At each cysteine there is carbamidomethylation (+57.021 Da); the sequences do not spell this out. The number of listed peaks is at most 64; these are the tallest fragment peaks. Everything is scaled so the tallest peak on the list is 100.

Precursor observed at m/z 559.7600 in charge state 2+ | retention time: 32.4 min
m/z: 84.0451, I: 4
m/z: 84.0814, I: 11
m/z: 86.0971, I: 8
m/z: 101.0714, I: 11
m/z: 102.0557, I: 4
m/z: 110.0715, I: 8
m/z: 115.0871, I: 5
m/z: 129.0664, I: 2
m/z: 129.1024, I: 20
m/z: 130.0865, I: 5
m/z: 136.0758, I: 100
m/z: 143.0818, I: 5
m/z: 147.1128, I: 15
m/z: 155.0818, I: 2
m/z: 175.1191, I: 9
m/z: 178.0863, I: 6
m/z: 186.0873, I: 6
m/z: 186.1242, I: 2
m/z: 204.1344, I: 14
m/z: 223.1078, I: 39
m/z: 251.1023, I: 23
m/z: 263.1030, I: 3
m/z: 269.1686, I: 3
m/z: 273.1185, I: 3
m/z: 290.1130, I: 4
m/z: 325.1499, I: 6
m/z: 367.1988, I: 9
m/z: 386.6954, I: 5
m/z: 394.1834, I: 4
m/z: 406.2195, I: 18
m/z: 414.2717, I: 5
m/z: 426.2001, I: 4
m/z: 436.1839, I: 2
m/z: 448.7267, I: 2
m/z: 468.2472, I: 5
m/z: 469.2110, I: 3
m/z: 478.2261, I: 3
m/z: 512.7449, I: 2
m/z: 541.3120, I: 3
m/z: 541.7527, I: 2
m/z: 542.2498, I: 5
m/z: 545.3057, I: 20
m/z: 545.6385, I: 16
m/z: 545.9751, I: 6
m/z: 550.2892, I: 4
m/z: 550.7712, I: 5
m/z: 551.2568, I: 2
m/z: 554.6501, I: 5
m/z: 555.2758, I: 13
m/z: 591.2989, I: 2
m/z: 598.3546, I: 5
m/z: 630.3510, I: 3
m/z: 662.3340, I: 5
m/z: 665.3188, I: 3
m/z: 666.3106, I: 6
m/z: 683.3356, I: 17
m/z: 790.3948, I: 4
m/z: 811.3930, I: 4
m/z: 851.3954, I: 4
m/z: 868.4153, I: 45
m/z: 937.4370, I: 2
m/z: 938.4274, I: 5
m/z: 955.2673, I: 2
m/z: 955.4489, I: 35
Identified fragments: imm Q-17 = 84.0451, imm K-17 = 84.0814, imm Q = 101.0714, y1-18 = 129.1024, y1-17 = 130.0865, imm Y = 136.0758, y1 = 147.1128, int. GQ = 186.0873, y2-18 = 186.1242, y2 = 204.1344, a2 = 223.1078, b2 = 251.1023, int. SGQ = 273.1185, b3-18 = 290.1130, y3 = 367.1988, y8-17^2 = 426.2001, b4 = 436.1839, y4 = 468.2472, y9^2 = 478.2261, y5 = 555.2758, y6-18 = 665.3188, y6-17 = 666.3106, y6 = 683.3356, y7 = 811.3930, y8-17 = 851.3954, y8 = 868.4153, y9-18 = 937.4370, y9-17 = 938.4274, y9 = 955.4489
Peptide: YSGQQSTYGK 99%
Modifications: none
Molecular formula: C48H71N13O18
Theoretical neutral mass: 1117.5040 Da
Mass error: +1.3 ppm
Bonds covered: 9 of 9
Source protein: Heterogeneous nuclear ribonucleoprotein D-like (HNRNPDL, O14979)
Location: 396-405
Neutral mass: 1117.505 Da
Order taken from the database: none

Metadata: The material is from Homo sapiens. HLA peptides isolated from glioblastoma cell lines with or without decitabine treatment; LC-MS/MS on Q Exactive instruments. Experimental condition: material: glioblastoma cell line cells. The data were collected using HCD fragmentation.